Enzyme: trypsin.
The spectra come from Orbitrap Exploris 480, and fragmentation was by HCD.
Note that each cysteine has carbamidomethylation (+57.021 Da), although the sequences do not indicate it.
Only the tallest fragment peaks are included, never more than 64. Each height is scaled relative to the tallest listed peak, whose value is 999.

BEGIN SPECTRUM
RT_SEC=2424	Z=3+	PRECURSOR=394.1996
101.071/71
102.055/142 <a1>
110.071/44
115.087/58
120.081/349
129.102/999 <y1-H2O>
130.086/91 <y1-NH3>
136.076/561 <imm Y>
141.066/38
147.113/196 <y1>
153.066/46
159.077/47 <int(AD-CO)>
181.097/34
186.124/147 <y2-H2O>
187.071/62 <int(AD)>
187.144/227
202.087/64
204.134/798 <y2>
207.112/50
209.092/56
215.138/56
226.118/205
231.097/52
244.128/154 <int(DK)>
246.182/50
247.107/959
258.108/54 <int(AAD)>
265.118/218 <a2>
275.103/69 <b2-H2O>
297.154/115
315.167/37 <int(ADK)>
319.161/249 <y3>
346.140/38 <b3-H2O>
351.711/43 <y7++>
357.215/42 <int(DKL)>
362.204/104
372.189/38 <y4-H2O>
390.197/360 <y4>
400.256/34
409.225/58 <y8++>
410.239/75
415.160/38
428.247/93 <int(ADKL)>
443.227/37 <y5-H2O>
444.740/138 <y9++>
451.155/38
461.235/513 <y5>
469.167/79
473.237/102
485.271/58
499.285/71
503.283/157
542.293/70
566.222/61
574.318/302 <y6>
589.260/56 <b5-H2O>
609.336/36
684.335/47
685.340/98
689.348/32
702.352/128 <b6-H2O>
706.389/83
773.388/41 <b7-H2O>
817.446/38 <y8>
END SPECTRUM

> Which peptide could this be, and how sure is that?
EYADKLAADGK
Certainty: very strong, 99%
Close rivals: -